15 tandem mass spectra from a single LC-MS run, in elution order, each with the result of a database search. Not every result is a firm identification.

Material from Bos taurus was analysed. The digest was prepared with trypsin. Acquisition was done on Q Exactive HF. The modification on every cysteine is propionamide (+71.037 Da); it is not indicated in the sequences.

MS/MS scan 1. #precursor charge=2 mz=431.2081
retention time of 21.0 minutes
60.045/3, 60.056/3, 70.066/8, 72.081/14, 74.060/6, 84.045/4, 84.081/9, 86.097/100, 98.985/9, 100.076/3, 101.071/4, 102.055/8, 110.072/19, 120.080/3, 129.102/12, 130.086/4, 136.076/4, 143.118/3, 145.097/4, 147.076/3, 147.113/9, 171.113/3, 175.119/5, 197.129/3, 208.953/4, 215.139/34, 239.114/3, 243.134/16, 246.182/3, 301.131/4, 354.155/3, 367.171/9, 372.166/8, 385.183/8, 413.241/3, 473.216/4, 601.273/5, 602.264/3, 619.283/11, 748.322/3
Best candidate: LEAYHTQ
Certainty: 90%
Intensity explained: 69%; Organism: Bos taurus; Peptide ends: one end was not made by the enzyme; Order taken from the database: A3-Y4, H5-T6
Fragment assignments: 147.08 [y1+], 385.18 [y3+], 619.28 [y5+], 748.32 [y6+], 243.13 [b2+], 367.17 [y3-H2O+], 601.27 [y5-H2O+], 215.14 [a2+], 239.11 [internal-HT], 301.13 [internal-YH], 372.17 [internal-AYH], 473.22 [internal-AYHT], 74.06 [imm(T)], 84.05 [imm(E-H2O)], 86.10 [imm(L/I)], 101.07 [imm(Q)], 102.06 [imm(E)], 110.07 [imm(H)], 136.08 [imm(Y)]

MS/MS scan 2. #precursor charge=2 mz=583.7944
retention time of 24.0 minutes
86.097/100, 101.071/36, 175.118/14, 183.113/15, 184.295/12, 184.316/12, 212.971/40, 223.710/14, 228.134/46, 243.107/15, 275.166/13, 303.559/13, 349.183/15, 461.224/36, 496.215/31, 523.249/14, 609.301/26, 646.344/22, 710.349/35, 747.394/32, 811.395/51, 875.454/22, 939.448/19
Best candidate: LNQTTLM(ox)SSR
Certainty: 99%
Intensity explained: 76%; Order taken from the database: L1-N2
Fragment assignments: 175.12 [y1+], 349.18 [y3+], 496.22 [y4+], 609.30 [y5+], 710.35 [y6+], 811.40 [y7+], 939.45 [y8+], 228.13 [b2+], 747.39 [y7-CH4SO+], 875.45 [y8-CH4SO+], 461.22 [y8-H2O++], 243.11 [internal-NQ], 86.10 [imm(L/I)], 101.07 [imm(Q)]

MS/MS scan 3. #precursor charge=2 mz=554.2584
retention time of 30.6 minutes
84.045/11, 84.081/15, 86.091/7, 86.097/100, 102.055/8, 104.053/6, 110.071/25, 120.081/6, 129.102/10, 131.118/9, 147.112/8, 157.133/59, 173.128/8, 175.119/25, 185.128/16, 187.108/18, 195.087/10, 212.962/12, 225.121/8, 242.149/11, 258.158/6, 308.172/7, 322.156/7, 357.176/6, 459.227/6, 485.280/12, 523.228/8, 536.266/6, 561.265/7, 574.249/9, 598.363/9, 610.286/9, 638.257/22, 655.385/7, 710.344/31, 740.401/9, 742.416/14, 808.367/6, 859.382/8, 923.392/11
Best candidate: AIDGLN(deam)SNM(ox)R
Certainty: 90%
Alternative assignments: AIDGLNSN(deam)M(ox)R 5%
The site of the modification is ambiguous.
Intensity explained: 48%; Organism: Bos taurus; Order taken from the database: A1-I2, S7-N8
Fragment assignments (best match): 175.12 [y1+], 322.16 [y2+], 523.23 [y4+], 638.26 [y5+], 808.37 [y7+], 923.39 [y8+], 185.13 [b2+], 357.18 [b4+], 258.16 [y2-CH4SO+], 157.13 [a2+], 86.10 [imm(L/I)], 104.05 [imm(M)]

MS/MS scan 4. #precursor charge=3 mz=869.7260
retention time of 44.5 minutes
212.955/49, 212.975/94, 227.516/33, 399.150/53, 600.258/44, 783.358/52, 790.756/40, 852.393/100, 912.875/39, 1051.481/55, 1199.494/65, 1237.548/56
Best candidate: SPEEASSLPDGEVAGEAQSTTEGTEK picked at isotope +1
Certainty: 60%
Alternative assignments: something else 40%
Fragment assignments: 852.39 [y8+], 1051.48 [y10+], 1237.55 [y12+], 1199.49 [b12+], 783.36 [b8-H2O+], 399.15 [internal-PDGE]

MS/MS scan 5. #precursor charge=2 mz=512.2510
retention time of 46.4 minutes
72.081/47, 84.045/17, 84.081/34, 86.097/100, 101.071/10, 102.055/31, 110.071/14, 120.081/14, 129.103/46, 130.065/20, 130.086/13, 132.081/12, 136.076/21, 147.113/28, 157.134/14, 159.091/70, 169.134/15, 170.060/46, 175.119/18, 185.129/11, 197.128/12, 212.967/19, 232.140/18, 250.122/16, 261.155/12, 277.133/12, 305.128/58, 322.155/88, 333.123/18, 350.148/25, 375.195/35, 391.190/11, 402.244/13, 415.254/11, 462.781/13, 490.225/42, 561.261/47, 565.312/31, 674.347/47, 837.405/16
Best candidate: WYLAN(deam)NNK
Certainty: 95%
Alternative assignments: WYLANN(deam)NK 5%
The site of the modification is ambiguous.
Intensity explained: 58%; Organism: Bos taurus; Order taken from the database: none
Fragment assignments (best match): 147.11 [y1+], 261.16 [y2+], 375.20 [y3+], 490.23 [y4+], 561.26 [y5+], 674.35 [y6+], 837.41 [y7+], 350.15 [b2+], 129.10 [y1-H2O+], 130.09 [y1-NH3+], 322.16 [a2+], 157.13 [internal-LA-CO], 185.13 [internal-LA], 84.08 [imm(K-NH3)], 86.10 [imm(L/I)], 136.08 [imm(Y)], 159.09 [imm(W)]

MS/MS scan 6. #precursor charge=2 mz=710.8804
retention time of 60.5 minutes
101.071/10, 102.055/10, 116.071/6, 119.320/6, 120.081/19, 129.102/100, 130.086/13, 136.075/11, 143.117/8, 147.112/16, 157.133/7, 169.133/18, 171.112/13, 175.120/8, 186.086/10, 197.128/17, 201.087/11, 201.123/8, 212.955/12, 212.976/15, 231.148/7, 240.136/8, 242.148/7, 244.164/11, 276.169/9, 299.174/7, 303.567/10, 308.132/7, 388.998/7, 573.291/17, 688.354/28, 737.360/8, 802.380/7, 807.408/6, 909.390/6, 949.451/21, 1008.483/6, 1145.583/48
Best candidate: KFPVFNPATE(me)EK
Certainty: 45%
Alternative assignments: KFPVFNPATEE(me)K 45%; something else 10%
The site of the modification is ambiguous.
Organism: Bos taurus
Fragment assignments (best match): 147.11 [y1+], 688.35 [y6+], 802.38 [y7+], 949.45 [y8+], 573.29 [y10++], 276.17 [b2+], 1145.58 [b10+], 129.10 [y1-H2O+], 130.09 [y1-NH3+], 102.06 [imm(E)], 120.08 [imm(F)]

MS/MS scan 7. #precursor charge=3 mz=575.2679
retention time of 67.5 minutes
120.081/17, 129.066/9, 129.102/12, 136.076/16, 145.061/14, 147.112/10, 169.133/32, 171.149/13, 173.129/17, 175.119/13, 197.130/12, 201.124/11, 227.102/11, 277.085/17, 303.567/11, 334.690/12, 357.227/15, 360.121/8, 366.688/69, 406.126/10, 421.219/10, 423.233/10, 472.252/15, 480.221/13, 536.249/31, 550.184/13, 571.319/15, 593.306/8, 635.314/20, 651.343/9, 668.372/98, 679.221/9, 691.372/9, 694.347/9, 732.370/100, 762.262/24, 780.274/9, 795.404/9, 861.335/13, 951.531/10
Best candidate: GAEEM(diox)ETVIPVDVM(ox)R
Certainty: 85%
Alternative assignments: something else 15%
Intensity explained: 73%; Organism: Bos taurus; Order taken from the database: G1-A2, E3-M5, V13-M14
Fragment assignments: 175.12 [y1+], 421.22 [y3+], 536.25 [y4+], 635.31 [y5+], 732.37 [y6+], 366.69 [y6++], 423.23 [y7++], 129.07 [b2+], 550.18 [b5+], 679.22 [b6+], 780.27 [b7+], 357.23 [y3-CH4SO+], 472.25 [y4-CH4SO+], 571.32 [y5-CH4SO+], 668.37 [y6-CH4SO+], 334.69 [y6-CH4SO++], 762.26 [b7-H2O+], 861.34 [b8-H2O+], 169.13 [internal-PV-CO], 173.13 [internal-TV-CO], 197.13 [internal-PV], 201.12 [internal-TV]

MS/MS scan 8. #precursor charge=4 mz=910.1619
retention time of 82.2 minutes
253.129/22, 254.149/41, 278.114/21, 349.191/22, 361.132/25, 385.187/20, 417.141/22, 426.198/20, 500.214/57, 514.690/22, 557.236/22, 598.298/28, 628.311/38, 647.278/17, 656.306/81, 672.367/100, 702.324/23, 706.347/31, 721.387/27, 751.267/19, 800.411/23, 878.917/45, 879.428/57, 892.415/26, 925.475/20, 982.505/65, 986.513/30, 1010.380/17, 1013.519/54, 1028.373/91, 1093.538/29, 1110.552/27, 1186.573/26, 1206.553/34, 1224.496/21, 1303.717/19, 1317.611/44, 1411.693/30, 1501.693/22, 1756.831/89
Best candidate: CWSSDTYNPVPGVMDGVPSANNYQGGFGTTLMAK picked at isotope +2
Certainty: 90%
Intensity explained: 53%; Organism: Bos taurus; Order taken from the database: C1-W2, S3-T6, Y7-N8, P9-V10, P11-V17, P18-A20, N21-Y23, G26-F27, G28-L31, M32-K34
Fragment assignments: 349.19 [y3+], 721.39 [y7+], 925.48 [y9+], 982.51 [y10+], 1110.55 [y11+], 1501.69 [y14+], 1756.83 [y17+], 878.92 [y17++], 1206.55 [y24++], 361.13 [b2+], 751.27 [b6+], 1028.37 [b8+], 1224.50 [b10+], 1093.54 [y11-NH3+], 628.31 [y12-H2O++], 254.15 [internal-VPG], 278.11 [internal-YN], 385.19 [internal-PGVM], 500.21 [internal-PGVMD], 557.24 [internal-PGVMDG], 647.28 [internal-PSANNY]

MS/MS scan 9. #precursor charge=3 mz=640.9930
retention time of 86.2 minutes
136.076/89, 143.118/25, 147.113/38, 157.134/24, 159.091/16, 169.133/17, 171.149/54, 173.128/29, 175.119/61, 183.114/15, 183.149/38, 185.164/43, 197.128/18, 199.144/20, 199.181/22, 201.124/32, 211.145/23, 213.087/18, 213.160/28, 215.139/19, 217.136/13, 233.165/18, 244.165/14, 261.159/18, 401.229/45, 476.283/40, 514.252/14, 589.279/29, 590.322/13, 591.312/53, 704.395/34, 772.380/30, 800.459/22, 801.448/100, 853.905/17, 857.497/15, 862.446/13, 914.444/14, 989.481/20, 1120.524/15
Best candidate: FKHENYGLMPLN(deam)STLR
Certainty: 90%
Intensity explained: 40%; Order taken from the database: F1-L8, S13-L15
Fragment assignments: 175.12 [y1+], 476.28 [y4+], 591.31 [y5+], 704.40 [y6+], 801.45 [y7+], 401.23 [y7++], 989.48 [b8+], 1120.52 [b9+], 514.25 [internal-PLN(deam)ST], 136.08 [imm(Y)]

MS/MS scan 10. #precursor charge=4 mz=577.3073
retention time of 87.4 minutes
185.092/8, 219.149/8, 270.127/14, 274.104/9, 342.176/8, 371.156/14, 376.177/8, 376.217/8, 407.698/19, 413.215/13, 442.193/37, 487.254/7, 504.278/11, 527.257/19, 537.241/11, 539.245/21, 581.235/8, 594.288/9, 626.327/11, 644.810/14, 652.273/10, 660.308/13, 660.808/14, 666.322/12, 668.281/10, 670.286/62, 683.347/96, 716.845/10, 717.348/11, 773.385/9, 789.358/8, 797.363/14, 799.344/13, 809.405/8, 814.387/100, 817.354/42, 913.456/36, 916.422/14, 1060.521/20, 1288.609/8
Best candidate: KNALTTQM(ox)YHDIIAALQAASK picked at isotope +2
Certainty: 60%
Alternative assignments: something else 40%
Fragment assignments: 376.22 [y4+], 504.28 [y5+], 660.31 [b11++], 716.85 [b12++], 773.39 [b13++], 487.25 [y5-NH3+], 660.81 [b11++ isotope], 717.35 [b12++ isotope]

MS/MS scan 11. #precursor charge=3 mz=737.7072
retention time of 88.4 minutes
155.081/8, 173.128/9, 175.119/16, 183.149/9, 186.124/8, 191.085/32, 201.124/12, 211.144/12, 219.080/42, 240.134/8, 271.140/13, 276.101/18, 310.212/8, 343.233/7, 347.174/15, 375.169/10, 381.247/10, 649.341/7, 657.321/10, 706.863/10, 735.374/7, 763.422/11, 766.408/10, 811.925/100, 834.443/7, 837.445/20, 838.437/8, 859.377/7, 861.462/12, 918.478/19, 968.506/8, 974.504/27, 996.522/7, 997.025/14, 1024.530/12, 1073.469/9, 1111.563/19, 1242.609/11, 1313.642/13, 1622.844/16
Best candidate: M(ox)AGVNVPLVAMHHAYVVTER picked at isotope +1
Certainty: 45%
Alternative assignments: M(ox)AGVN(deam)VPLVAMHHAYVVTER 40%; something else 15%
The 1 Da shift has two readings: isotope or deamidation.
Organism: Bos taurus
Fragment assignments (best match): 175.12 [y1+], 766.41 [y6+], 837.45 [y7+], 974.50 [y8+], 1111.56 [y9+], 1242.61 [y10+], 1313.64 [y11+], 657.32 [y11++], 706.86 [y12++], 1622.84 [y14+], 811.93 [y14++], 861.46 [y15++], 918.48 [y16++], 996.52 [y18++], 219.08 [b2+], 276.10 [b3+], 375.17 [b4+], 155.08 [b2-CH4SO+], 191.09 [a2+], 347.17 [a4+], 173.13 [internal-VT-CO], 183.15 [internal-PL-CO], 201.12 [internal-VT], 211.14 [internal-PL], 271.14 [internal-GVN], 310.21 [internal-VPL], 381.25 [internal-PLVA], 997.03 [y18++ isotope]

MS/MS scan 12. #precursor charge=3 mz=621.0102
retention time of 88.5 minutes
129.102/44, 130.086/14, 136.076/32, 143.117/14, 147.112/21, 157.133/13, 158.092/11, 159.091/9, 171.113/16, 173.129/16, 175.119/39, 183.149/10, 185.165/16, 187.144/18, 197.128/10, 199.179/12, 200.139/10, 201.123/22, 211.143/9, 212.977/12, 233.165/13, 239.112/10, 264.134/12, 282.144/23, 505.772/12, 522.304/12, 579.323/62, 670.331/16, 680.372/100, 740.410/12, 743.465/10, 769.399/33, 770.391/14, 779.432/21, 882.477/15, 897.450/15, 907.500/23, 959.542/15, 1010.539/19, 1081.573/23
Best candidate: NALSHFVIAGAVTGSLFR picked at isotope +1
Certainty: 99%
Intensity explained: 59%; Organism: Bos taurus; Order taken from the database: N1-F6, S15-F17
Fragment assignments: 175.12 [y1+], 522.30 [y4+], 579.32 [y5+], 680.37 [y6+], 779.43 [y7+], 907.50 [y9+], 670.33 [b6+], 769.40 [b7+], 882.48 [b8+], 1010.54 [b10+], 505.77 [b10++], 1081.57 [b11+], 282.14 [b3-NH3+], 158.09 [a2+], 143.12 [internal-AV-CO], 171.11 [internal-AV], 173.13 [internal-LS-CO], 201.12 [internal-LS]

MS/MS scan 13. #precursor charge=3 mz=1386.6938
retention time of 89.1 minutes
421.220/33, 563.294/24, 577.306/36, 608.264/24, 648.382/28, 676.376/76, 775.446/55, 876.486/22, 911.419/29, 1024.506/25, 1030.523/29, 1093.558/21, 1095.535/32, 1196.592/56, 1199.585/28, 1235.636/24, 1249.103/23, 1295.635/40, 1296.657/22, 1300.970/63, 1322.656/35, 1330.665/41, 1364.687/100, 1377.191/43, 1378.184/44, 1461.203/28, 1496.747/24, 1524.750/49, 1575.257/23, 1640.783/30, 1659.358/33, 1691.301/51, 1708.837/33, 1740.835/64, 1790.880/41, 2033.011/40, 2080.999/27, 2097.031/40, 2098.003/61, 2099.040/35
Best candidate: AALPSHVVTMLDNFPTN(deam)LHPM(ox)SQLSAAVTALNSESTFAR picked at isotope +2
Certainty: 75%
Alternative assignments: AALPSHVVTMLDNFPTNLHPM(ox)SQ(deam)LSAAVTALNSESTFAR picked at isotope +2 15%
Organism: Bos taurus
Fragment assignments (best match): 911.42 [y8+], 1024.51 [y9+], 1095.54 [y10+], 1196.59 [y11+], 1295.64 [y12+], 1524.75 [y15+], 2097.03 [y20+], 1330.67 [y25++], 1461.20 [y27++], 1575.26 [y29++], 1640.78 [y30++], 1691.30 [y31++], 1740.84 [y32++], 1300.97 [y36+++], 577.31 [b6+], 676.38 [b7+], 775.45 [b8+], 876.49 [b9+], 1235.64 [b12+], 1496.75 [b14+], 1030.52 [b19++], 563.29 [y5-H2O+], 2033.01 [y20-CH4SO+], 1708.84 [y32-CH4SO++], 648.38 [a7+], 1364.69 [parent-CH4SO+++], 421.22 [internal-PSHV]

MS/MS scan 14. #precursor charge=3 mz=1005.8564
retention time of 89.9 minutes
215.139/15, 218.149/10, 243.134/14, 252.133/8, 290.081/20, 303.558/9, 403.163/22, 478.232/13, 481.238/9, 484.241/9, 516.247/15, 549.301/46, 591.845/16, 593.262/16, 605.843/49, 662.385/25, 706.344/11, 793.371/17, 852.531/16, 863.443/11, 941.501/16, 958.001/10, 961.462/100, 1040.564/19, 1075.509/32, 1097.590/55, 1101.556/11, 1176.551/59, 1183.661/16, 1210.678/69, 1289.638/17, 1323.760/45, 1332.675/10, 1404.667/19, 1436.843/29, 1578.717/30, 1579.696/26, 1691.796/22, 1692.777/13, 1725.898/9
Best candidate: LGRPTLSSEVGIIICDITNPASLDEMAK picked at isotope +1
Certainty: 99%
Intensity explained: 83%; Organism: Bos taurus; Order taken from the database: L1-E9, P20-A21, E25-M26, A27-K28
Fragment assignments: 218.15 [y2+], 478.23 [y4+], 593.26 [y5+], 706.34 [y6+], 793.37 [y7+], 961.46 [y9+], 481.24 [y9++], 1075.51 [y10+], 1176.55 [y11+], 1289.64 [y12+], 1404.67 [y13+], 1578.72 [y14+], 1691.80 [y15+], 941.50 [b9+], 1040.56 [b10+], 1097.59 [b11+], 549.30 [b11++], 1210.68 [b12+], 605.84 [b12++], 1323.76 [b13+], 662.39 [b13++], 1436.84 [b14+], 1725.90 [b16+], 215.14 [internal-TL], 290.08 [internal-CD], 403.16 [internal-ICD], 484.24 [internal-PASLD], 516.25 [internal-IICD]

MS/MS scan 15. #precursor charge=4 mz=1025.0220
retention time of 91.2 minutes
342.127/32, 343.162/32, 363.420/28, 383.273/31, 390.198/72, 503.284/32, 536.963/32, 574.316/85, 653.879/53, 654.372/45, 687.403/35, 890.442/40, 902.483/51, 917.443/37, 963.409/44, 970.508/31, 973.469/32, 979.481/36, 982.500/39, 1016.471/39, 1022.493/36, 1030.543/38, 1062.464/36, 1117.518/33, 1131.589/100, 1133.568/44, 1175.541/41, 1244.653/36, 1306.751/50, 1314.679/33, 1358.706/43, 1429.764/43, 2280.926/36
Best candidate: IVPEDFETMLNSNINDLLMVTYLANLTQSQIALNEK picked at isotope +2
Certainty: 75%
Alternative assignments: IVPEDFETMLNSN(deam)INDLLMVTYLANLTQSQIALNEK picked at isotope +1 5%; IVPEDFETMLNSNIN(deam)DLLMVTYLANLTQSQIALNEK picked at isotope +1 5%; something else 15%
The 1 Da shift has two readings: isotope or deamidation.
Organism: Bos taurus
Fragment assignments (best match): 390.20 [y3+], 503.28 [y4+], 574.32 [y5+], 687.40 [y6+], 902.48 [y8+], 1030.54 [y9+], 1131.59 [y10+], 1244.65 [y11+], 1358.71 [y12+], 1429.76 [y13+], 1062.46 [b9+], 1175.54 [b10+], 342.13 [internal-PED]